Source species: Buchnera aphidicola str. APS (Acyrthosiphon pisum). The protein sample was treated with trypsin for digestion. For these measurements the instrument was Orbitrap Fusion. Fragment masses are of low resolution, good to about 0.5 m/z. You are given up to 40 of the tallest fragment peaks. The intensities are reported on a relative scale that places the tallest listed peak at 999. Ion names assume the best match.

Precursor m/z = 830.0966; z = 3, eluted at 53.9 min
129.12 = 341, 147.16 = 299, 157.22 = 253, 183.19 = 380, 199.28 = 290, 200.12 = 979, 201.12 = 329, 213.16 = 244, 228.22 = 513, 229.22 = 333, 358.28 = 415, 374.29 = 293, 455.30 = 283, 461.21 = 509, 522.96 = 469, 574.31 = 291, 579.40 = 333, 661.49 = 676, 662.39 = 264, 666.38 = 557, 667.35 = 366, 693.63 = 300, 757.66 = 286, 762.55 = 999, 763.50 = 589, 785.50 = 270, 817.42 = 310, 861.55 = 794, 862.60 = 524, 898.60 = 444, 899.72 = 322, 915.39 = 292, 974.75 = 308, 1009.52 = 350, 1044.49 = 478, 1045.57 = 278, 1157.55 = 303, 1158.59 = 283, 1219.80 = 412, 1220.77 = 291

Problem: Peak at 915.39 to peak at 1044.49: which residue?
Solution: With a residue mass of 129.04, glutamate (E) matches the gap of 129.10.

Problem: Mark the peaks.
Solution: 147.16 is y1, 374.29 is y3, 461.21 is y4, 574.31 is y5, 661.49 is y6, 762.55 is y7, 861.55 is y8, 974.75 is y9, 666.38 is y12²⁺, 228.22 is b2, 915.39 is b8, 1044.49 is b9, 522.96 is b9²⁺, 1157.55 is b10, 579.40 is b10²⁺, 693.63 is b12²⁺, 757.66 is b13²⁺, 129.12 is y1-H2O, 213.16 is b4-H2O²⁺, 200.12 is a2, 662.39 is y6 13C, 763.50 is y7 13C, 862.60 is y8 13C, 1045.57 is b9 13C

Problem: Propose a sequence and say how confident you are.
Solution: NISKDDNQELLDELVTSLSQVK (high)